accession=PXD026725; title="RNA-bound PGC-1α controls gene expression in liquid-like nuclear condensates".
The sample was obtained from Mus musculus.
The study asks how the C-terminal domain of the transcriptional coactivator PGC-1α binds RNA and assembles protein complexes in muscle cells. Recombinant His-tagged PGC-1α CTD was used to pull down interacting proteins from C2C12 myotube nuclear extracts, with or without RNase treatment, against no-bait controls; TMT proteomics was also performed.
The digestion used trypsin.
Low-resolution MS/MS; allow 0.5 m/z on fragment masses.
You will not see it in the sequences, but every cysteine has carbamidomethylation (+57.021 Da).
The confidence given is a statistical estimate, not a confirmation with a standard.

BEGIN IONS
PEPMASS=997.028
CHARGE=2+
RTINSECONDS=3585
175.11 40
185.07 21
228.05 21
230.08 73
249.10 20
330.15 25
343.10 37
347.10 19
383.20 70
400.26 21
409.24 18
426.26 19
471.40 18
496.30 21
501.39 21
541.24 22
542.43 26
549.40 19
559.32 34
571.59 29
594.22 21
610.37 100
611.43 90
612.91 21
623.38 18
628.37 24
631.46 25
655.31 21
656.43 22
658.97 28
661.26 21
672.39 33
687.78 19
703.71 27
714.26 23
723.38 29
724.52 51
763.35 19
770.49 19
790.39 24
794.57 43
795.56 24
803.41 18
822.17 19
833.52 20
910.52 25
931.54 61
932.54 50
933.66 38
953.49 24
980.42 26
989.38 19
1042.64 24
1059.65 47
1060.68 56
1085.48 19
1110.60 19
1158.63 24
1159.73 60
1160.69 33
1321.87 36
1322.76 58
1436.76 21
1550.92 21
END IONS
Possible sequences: {"DNLTDLYVQHAIPLPQR": "secure"}
Source protein: Ashwin (Q922M7) | Taxon: Mus musculus
Marked peaks: [(175.11, "y1"), (230.08, "b2"), (343.10, "b3"), (400.26, "y3"), (426.26, "b4-H2O"), (496.30, "y4-NH3"), (541.24, "b5-H2O"), (559.32, "b5"), (610.37, "y5"), (655.31, "b6-NH3"), (672.39, "b6"), (723.38, "y6"), (794.57, "y7"), (795.56, "y7 13C"), (931.54, "y8"), (1042.64, "y9-NH3"), (1059.65, "y9"), (1158.63, "y10"), (1321.87, "y11")]